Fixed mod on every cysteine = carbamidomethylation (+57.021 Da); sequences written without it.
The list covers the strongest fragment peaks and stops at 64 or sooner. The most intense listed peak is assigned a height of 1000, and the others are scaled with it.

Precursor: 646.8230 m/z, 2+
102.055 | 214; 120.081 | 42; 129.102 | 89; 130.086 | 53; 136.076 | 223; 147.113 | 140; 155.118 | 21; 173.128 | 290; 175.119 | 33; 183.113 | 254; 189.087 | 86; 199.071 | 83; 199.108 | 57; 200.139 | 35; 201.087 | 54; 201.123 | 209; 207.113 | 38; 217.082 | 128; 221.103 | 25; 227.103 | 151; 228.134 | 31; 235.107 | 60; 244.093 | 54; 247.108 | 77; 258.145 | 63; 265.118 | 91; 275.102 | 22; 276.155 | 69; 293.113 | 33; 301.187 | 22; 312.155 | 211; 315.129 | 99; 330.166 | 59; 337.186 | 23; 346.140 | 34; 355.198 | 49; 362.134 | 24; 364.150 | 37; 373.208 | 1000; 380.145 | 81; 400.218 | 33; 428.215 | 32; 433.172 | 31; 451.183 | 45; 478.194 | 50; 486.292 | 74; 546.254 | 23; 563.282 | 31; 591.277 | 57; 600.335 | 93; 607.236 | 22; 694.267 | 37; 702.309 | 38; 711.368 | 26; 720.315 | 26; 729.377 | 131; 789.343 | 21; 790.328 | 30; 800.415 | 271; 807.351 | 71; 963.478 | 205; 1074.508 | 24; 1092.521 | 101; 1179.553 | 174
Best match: ISEYAENIPEK
Match confidence: 0.99
Molecular formula: C57H89N13O21 | Calculated mass: 1291.6296 Da | Intensity explained: 91% | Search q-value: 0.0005 | Source protein: Hsp20/alpha crystallin family protein (DNK57_06810, A0A842YLQ7) | Location: 31-41 | Precursor neutral mass: 1291.631 Da
What each peak is:
102.055 | 214 imm. E; 120.081 | 42 ?; 129.102 | 89 y1-H2O; 130.086 | 53 y1-NH3; 136.076 | 223 imm. Y; 147.113 | 140 y1; 155.118 | 21 ?; 173.128 | 290 a2; 175.119 | 33 ?; 183.113 | 254 b2-H2O; 189.087 | 86 int SE-CO; 199.071 | 83 int SE-H2O; 199.108 | 57 int PE-CO; 200.139 | 35 int NI-CO; 201.087 | 54 int AE; 201.123 | 209 b2; 207.113 | 38 int YA-CO; 217.082 | 128 int SE; 221.103 | 25 ?; 227.103 | 151 int PE; 228.134 | 31 int NI; 235.107 | 60 int YA; 244.093 | 54 int EN; 247.108 | 77 ?; 258.145 | 63 y2-H2O; 265.118 | 91 int EY-CO; 275.102 | 22 int EY-H2O; 276.155 | 69 y2; 293.113 | 33 int EY; 301.187 | 22 ?; 312.155 | 211 b3-H2O; 315.129 | 99 int AEN; 330.166 | 59 b3; 337.186 | 23 ?; 346.140 | 34 int EYA-H2O; 355.198 | 49 y3-H2O; 362.134 | 24 int SEY-H2O; 364.150 | 37 int EYA; 373.208 | 1000 y3; 380.145 | 81 int SEY; 400.218 | 33 ?; 428.215 | 32 int AENI; 433.172 | 31 ?; 451.183 | 45 int SEYA; 478.194 | 50 int YAEN; 486.292 | 74 y4; 546.254 | 23 b5-H2O; 563.282 | 31 ?; 591.277 | 57 ?; 600.335 | 93 y5; 607.236 | 22 ?; 694.267 | 37 ?; 702.309 | 38 ?; 711.368 | 26 y6-H2O; 720.315 | 26 ?; 729.377 | 131 y6; 789.343 | 21 b7-H2O; 790.328 | 30 b7-NH3; 800.415 | 271 y7; 807.351 | 71 b7; 963.478 | 205 y8; 1074.508 | 24 y9-H2O; 1092.521 | 101 y9; 1179.553 | 174 y10

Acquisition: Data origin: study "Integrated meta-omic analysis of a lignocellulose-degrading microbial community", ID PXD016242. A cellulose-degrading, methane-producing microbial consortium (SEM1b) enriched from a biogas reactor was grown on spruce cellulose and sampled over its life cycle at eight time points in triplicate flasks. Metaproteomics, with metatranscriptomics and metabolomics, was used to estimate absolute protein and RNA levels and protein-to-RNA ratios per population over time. Recorded for this sample: organism: SEM1b microbial consortium (Ruminiclostridium thermocellum, Coprothermobacter proteolyticus, Methanothermobacter thermautotrophicus and others); material: cells from culture; medium: spruce cellulose medium; time: 13 h. Digestion was done with trypsin. These are HCD spectra acquired on Q Exactive.